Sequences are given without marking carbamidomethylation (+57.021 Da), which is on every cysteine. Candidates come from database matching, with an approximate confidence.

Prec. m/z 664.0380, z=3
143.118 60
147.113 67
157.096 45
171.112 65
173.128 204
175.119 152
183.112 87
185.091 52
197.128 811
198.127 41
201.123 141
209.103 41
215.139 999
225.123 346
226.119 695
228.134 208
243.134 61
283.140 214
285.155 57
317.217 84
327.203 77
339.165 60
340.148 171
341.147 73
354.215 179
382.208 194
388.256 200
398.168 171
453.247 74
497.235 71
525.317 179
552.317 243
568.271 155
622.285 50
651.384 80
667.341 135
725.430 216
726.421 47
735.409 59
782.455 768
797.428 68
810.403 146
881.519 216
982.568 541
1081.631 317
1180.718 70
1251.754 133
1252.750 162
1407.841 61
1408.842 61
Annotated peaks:
- internal-VA-28, 143.12
- y1, 147.11
- internal-GV, 157.10
- internal-VA, 171.11
- internal-VT-28, 173.13
- internal-VT-18, 183.11
- internal-VT, 201.12
- internal-HA, 209.10
- a2, 215.14
- b2-18, 225.12
- internal-PQ, 226.12
- internal-GVA, 228.13
- b2, 243.13
- internal-PQG, 283.14
- internal-QGV, 285.16
- y3, 317.22
- internal-GVAV, 327.20
- b3-18, 340.15
- internal-DPQ, 341.15
- y7-18^2, 354.22
- internal-PQGV, 382.21
- y4, 388.26
- internal-DPQG, 398.17
- internal-PQGVA, 453.25
- y5, 525.32
- internal-PQGVAV, 552.32
- b6-18, 622.29
- y7, 725.43
- y8, 782.46
- b8, 810.40
- y9, 881.52
- y10, 982.57
- y11, 1081.63
- y12, 1180.72
- y13, 1251.75
- y13 isotope, 1252.75
- y15, 1407.84
- y15 isotope, 1408.84
Best candidate: EIDPQGVAVVTVGSIHAGLK
Estimated confidence: almost certain, 99%
Theoretical neutral mass: 1989.0895 Da | Precursor error: +1.3 ppm | Intensity explained: 82% | Bonds covered: 13 of 19 | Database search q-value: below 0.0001

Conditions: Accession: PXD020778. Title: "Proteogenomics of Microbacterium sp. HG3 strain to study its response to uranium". The origin of the sample is Microbacterium sp. Recorded for this sample: strain: HG3. enzyme=trypsin. Instrument | Q Exactive HF.